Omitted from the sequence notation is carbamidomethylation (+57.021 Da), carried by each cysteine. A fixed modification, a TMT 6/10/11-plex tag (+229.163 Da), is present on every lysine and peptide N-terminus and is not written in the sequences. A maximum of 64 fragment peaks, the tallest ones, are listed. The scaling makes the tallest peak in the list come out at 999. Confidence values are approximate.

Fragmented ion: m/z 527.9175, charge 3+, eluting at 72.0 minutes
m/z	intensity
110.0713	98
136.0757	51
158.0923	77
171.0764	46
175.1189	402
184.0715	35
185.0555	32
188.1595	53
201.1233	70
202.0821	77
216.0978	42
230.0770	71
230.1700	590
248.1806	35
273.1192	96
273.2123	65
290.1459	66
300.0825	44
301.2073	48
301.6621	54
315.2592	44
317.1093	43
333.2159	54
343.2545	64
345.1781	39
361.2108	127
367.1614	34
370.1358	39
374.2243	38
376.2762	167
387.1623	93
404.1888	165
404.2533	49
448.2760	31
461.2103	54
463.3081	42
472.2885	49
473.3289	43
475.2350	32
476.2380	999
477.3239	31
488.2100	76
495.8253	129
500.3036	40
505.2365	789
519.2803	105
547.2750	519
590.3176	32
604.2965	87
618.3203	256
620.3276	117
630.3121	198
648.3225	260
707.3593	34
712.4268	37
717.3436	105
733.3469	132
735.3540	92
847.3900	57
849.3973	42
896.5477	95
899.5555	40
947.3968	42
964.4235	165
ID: MDATSNDITNDR - firm
Chemical formula: C59[13C]4H105N18[15N]O26S; Theoretical neutral mass: 1580.7303 Da; Bonds covered: 11 of 11; Measured neutral mass: 1580.731 Da
Marked peaks: 175.1189 is y1; 290.1459 is y2; 404.1888 is y3; 505.2365 is y4; 618.3203 is y5; 733.3469 is y6; 847.3900 is y7; 361.2108 is b1; 476.2380 is b2; 547.2750 is b3; 648.3225 is b4; 735.3540 is b5; 849.3973 is b6; 964.4235 is b7; 158.0923 is y1-NH3; 273.1192 is y2-NH3; 387.1623 is y3-NH3; 488.2100 is y4-NH3; 630.3121 is b4-H2O; 717.3436 is b5-H2O; 947.3968 is b7-NH3; 333.2159 is a1; 519.2803 is a3; 620.3276 is a4; 707.3593 is a5; 184.0715 is int(SN-H2O); 202.0821 is int(SN); 216.0978 is int(TN); 230.0770 is int(ND); 317.1093 is int(SND); 230.1700 is intact tag

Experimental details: The analysed material came from Sus scrofa domesticus. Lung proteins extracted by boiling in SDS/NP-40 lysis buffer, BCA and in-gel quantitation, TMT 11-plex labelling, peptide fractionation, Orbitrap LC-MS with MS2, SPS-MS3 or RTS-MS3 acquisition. Peptides were produced with trypsin as the protease. Mass spectrometer: Orbitrap Fusion Lumos. Fragmentation method: HCD.